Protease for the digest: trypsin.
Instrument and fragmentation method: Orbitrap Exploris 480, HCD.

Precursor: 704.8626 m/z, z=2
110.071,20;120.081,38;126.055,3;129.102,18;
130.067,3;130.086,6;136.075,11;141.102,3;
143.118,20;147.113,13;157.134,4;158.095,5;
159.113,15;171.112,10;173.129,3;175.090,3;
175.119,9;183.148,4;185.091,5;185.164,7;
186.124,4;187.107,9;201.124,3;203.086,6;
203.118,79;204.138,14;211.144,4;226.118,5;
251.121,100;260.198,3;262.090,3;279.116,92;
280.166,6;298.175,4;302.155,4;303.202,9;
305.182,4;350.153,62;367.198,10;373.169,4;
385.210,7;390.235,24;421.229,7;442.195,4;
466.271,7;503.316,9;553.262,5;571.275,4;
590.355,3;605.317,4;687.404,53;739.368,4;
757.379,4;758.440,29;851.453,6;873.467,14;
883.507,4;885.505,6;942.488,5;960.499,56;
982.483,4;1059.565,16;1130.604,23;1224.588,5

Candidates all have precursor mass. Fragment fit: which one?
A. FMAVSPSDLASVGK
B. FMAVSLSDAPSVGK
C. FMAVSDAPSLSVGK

It's C: FMAVSDAPSLSVGK. The b and y ion matches total 10 for A, 10 for B and 13 for C.

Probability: 99%
Ions assigned: a2 251.121; b2 279.116; b3 350.153; y10 960.499; y7 687.404; imm(F) 120.081; y8 758.440; y4 390.235; y12 1130.604; internal AV-CO 143.118; y1-H2O 129.102; y11 1059.565; y9 873.467; y1 147.113; internal AV 171.112; y3 303.202; y2-NH3 187.107; y5 503.316; internal PSLS 385.210; internal MA 203.086; internal PSL-H2O 280.166; y1-NH3 130.086; y10-H2O 942.488; internal PS 185.091; internal MAV 302.155; internal PSL 298.175; internal AVSD 373.169; y2-H2O 186.124; internal MA-CO 175.090; internal SL 201.124; internal SL-CO 173.129; y6 590.355